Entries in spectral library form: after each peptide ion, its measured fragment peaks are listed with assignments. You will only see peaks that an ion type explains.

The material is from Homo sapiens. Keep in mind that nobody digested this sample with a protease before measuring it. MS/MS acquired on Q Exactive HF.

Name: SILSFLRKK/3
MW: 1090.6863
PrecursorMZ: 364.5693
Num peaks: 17
84.081 16 imm. K-NH3
86.097 59 imm. L/I
101.108 3 imm. K
120.081 10 imm. F
129.102 6 y1-H2O
130.086 3 y1-NH3
147.113 6 y1
173.128 100 a2
201.123 15 b2
346.233 5 y5²⁺
380.742 5 y6-H2O²⁺
389.749 18 y6²⁺
437.287 6 y7-H2O²⁺
446.292 35 y7²⁺
544.391 10 y4
691.461 11 y5
778.492 20 y6
ID confidence: confident, 99%

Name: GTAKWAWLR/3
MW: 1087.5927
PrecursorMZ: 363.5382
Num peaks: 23
84.081 56 imm. K-NH3
86.097 81 imm. L/I
131.081 69 a2
141.065 13 b2-H2O
159.076 40 b2
159.091 66 imm. W
175.119 47 y1
200.139 35 internal-AK
212.102 8 b3-H2O
229.131 31 y3-NH3²⁺
258.123 8 internal-WA
271.175 10 y2-NH3
288.202 87 y2
357.533 11 p-H2O³⁺
386.217 12 internal-AKW
430.252 15 y6²⁺
457.255 14 y3-NH3
465.768 14 y7²⁺
474.281 69 y3
544.289 7 b5
545.318 55 y4
615.325 8 b6
731.397 100 y5
ID confidence: confident, 99%